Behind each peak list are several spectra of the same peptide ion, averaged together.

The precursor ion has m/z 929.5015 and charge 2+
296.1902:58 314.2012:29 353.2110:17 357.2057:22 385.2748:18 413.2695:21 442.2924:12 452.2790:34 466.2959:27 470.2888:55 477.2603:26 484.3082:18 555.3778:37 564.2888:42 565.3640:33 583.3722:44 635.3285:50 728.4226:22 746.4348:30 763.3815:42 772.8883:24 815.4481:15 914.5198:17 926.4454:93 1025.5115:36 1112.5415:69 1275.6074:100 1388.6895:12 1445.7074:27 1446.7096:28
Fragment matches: b3-H2O at 296.1902 | b3 at 314.2012 | int(TVVG) at 357.2057 | a4 at 385.2748 | b4 at 413.2695 | a5 at 442.2924 | b5-H2O at 452.2790 | b5 at 470.2888 | y4 at 477.2603 | a6 at 555.3778 | y5 at 564.2888 | b6-H2O at 565.3640 | b6 at 583.3722 | y6 at 635.3285 | b7-H2O at 728.4226 | b7 at 746.4348 | y7 at 763.3815 | y14++ at 772.8883 | b8-H2O at 815.4481 | b9-H2O at 914.5198 | y8 at 926.4454 | y9 at 1025.5115 | y10 at 1112.5415 | y11 at 1275.6074 | y12 at 1388.6895 | y13 at 1445.7074 | y13 iso1 at 1446.7096
Possible sequences:
  LTVVGIYSVYQASTTQK (prob. 99%)
Molecular formula: C84H136N20O27
Backbone bonds with an ion: 11 of 16

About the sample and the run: The sample was obtained from Zea mays. Spectra were acquired by CID fragmentation.